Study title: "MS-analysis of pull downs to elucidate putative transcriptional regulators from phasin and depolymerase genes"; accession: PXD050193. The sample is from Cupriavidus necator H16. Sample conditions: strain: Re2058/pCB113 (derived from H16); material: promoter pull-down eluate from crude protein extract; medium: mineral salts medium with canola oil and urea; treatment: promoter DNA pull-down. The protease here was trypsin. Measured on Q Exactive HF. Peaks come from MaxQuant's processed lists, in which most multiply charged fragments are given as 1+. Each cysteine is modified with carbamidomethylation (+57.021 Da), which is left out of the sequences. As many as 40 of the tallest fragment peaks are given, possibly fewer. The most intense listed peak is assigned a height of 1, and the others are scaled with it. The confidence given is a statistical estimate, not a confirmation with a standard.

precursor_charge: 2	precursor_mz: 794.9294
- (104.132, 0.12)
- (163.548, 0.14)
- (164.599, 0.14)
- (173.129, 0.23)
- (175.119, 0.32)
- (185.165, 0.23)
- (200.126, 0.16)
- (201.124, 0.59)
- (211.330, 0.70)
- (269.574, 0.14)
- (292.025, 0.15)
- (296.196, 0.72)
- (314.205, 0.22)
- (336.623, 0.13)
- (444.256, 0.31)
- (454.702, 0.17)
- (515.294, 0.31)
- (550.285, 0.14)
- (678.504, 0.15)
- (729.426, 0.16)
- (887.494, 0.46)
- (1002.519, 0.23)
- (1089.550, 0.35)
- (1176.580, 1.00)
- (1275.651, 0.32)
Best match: LSIVSSN[+0.9840]GTTIAPTAR, firm, 99%
Mods: deamidation on N7; Chemical formula: C67H117N19O25; Precursor mass error: -1.6 ppm; Bonds covered: 10 of 15; From protein: Phosphoenolpyruvate carboxylase (ppc, Q0K7M4); Observed mass: 1587.844 Da; Order not shown by the fragments: L1-S2, G8-T9, T10-I11, P13-A15
Fragment ions: 175.119 -> y1 +R, 444.256 -> y4 +PTA, 515.294 -> y5 +A, 729.426 -> y7 +TI, 887.494 -> y9 +GT, 1002.519 -> y10 +N[+0.9840], 1089.550 -> y11 +S, 1176.580 -> y12 +S, 1275.651 -> y13 +V, 201.124 -> b2 +LS, 314.205 -> b3 +I, 296.196 -> b3-H2O, 173.129 -> a2